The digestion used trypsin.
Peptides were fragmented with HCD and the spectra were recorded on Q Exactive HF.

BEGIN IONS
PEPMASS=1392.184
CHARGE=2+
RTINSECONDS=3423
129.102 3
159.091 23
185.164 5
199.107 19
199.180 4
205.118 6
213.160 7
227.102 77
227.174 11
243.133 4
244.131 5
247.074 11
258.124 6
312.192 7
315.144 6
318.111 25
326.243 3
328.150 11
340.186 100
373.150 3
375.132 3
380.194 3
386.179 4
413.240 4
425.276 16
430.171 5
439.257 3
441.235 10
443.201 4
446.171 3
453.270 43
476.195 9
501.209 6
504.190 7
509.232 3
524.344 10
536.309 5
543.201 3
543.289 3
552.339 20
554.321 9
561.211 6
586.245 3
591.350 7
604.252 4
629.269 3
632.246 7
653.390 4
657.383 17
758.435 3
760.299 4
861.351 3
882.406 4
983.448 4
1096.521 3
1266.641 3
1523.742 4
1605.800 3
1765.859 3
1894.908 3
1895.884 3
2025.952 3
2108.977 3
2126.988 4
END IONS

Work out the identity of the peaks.
159.091 → immonium W
205.118 → y(2)+
247.074 → b(2)+
315.144 → AWG internal
318.111 → b(3)+
326.243 → LLV internal
328.150 → TPE internal
340.186 → PEL internal
373.150 → DAW internal
380.194 → LEH internal
386.179 → AWGA internal
430.171 → DAWG internal
441.235 → TPEL internal
443.201 → WGAQ internal
453.270 → PELL internal
476.195 → a(4)+
504.190 → b(4)+
509.232 → EHLE internal
543.201 → b(5)-H2O+
552.339 → PELLV internal
561.211 → b(5)+
604.252 → a(6)+
632.246 → b(6)+
657.383 → y(6)+
758.435 → y(7)+
760.299 → b(7)+
861.351 → b(8)+
1523.742 → b(14)+
1765.859 → b(16)+
1894.908 → b(17)+
2025.952 → b(18)+
2108.977 → b(19)-H2O+
2126.988 → b(19)+

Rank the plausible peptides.
  MDAWGAQTGLLLEHLEEMTPELLVS (confidence 99%)

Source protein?
PCI domain-containing protein (PCOR1329_LOCUS26558, A0ABN9S512, Prorocentrum cordatum), residues 277 to 301.